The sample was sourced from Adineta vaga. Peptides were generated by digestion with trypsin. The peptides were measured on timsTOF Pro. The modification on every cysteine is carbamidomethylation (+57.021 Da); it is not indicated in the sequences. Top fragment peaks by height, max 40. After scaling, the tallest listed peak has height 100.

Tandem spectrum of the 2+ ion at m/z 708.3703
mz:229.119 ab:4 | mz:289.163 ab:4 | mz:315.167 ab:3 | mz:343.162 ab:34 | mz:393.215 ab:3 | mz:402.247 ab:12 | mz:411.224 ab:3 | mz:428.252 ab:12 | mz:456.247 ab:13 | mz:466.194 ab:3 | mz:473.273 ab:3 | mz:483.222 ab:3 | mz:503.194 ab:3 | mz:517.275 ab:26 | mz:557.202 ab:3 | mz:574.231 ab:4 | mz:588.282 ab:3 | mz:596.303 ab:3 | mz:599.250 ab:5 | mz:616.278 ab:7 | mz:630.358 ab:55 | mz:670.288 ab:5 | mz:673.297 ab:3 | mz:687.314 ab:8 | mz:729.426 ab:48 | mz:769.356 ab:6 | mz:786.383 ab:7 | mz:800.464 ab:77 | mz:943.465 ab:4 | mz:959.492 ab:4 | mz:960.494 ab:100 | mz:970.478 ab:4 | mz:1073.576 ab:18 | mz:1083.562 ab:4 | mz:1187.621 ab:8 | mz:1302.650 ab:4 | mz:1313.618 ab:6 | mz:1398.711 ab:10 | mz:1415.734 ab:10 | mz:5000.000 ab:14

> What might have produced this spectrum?
LDNLCAIIDVNR
Confidence: secure, 99%

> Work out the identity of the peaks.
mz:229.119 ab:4 [b2] | mz:289.163 ab:4 [y2] | mz:315.167 ab:3 [a3] | mz:343.162 ab:34 [b3] | mz:393.215 ab:3 [n/a] | mz:402.247 ab:12 [n/a] | mz:411.224 ab:3 [n/a] | mz:428.252 ab:12 [a4] | mz:456.247 ab:13 [b4] | mz:466.194 ab:3 [n/a] | mz:473.273 ab:3 [n/a] | mz:483.222 ab:3 [n/a] | mz:503.194 ab:3 [int DNLC] | mz:517.275 ab:26 [n/a] | mz:557.202 ab:3 [n/a] | mz:574.231 ab:4 [n/a] | mz:588.282 ab:3 [a5] | mz:596.303 ab:3 [n/a] | mz:599.250 ab:5 [b5-NH3] | mz:616.278 ab:7 [b5] | mz:630.358 ab:55 [n/a] | mz:670.288 ab:5 [b6-NH3] | mz:673.297 ab:3 [n/a] | mz:687.314 ab:8 [b6] | mz:729.426 ab:48 [y6] | mz:769.356 ab:6 [n/a] | mz:786.383 ab:7 [n/a] | mz:800.464 ab:77 [y7] | mz:943.465 ab:4 [y8-NH3] | mz:959.492 ab:4 [n/a] | mz:960.494 ab:100 [y8] | mz:970.478 ab:4 [n/a] | mz:1073.576 ab:18 [y9] | mz:1083.562 ab:4 [n/a] | mz:1187.621 ab:8 [y10] | mz:1302.650 ab:4 [y11] | mz:1313.618 ab:6 [n/a] | mz:1398.711 ab:10 [n/a] | mz:1415.734 ab:10 [p] | mz:5000.000 ab:14 [n/a]